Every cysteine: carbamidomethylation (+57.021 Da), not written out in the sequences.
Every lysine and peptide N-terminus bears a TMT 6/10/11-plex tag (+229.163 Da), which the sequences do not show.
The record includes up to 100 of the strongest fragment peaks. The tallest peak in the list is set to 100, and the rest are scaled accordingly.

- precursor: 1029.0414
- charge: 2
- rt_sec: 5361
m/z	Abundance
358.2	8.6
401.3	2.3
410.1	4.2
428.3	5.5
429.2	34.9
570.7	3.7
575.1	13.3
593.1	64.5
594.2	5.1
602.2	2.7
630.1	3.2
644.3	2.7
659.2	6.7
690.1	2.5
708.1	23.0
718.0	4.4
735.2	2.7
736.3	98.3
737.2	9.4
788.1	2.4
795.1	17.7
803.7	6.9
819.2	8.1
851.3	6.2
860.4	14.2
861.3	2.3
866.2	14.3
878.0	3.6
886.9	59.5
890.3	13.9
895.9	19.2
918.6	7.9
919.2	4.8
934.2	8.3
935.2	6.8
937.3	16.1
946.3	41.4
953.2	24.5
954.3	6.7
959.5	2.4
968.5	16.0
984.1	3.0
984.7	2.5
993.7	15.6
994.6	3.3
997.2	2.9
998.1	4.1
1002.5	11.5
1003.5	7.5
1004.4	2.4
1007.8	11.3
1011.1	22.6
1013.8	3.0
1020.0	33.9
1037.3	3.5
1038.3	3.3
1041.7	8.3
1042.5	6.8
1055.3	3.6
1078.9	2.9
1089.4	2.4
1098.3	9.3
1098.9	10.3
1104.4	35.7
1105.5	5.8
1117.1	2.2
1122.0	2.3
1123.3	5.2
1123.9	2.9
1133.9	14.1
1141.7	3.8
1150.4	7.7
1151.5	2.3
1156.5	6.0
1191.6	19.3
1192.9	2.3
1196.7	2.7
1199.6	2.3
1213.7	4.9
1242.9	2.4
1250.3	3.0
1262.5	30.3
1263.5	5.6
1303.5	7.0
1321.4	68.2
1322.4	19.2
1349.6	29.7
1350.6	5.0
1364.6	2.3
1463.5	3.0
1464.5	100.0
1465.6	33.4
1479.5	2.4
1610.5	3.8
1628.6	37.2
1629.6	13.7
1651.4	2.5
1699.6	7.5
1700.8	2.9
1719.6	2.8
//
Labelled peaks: y6 593.1; y7 708.1; y8 795.1; y9 866.2; y10 953.2; y12 1123.3; y14 1321.4; y17 1628.6; y18 1699.6; b1 358.2; b2 429.2; b5 736.3; b7 934.2; b9 1104.4; b10 1191.6; b11 1262.5; b12 1349.6; b13 1464.5; b16 1719.6; y6-H2O 575.1; y7-H2O 690.1; y14-H2O 1303.5; y17-H2O 1610.5; parent-H2O^2 1020.0; y6+i 594.2; b5+i 737.2; y10+i 954.3; b9+i 1105.5; b11+i 1263.5; y14+i 1322.4; b12+i 1350.6; b13+i 1465.6; y17+i 1629.6
What it could be:
* QAPPLPTGLSASDPGTATF	confident, 99%
Modifications: only the fixed ones | Calculated mass: 2056.0680 Da | Mass error: +0.1 ppm | Intensity explained: 62% | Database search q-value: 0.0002 | Measured neutral mass: 2056.068 Da

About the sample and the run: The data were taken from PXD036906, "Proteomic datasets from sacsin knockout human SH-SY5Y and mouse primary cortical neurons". organism=Mus musculus. The peptides come from proteins digested with trypsin. Peptide fragmentation: CID. The fragment scans are low resolution (about ±0.5 m/z).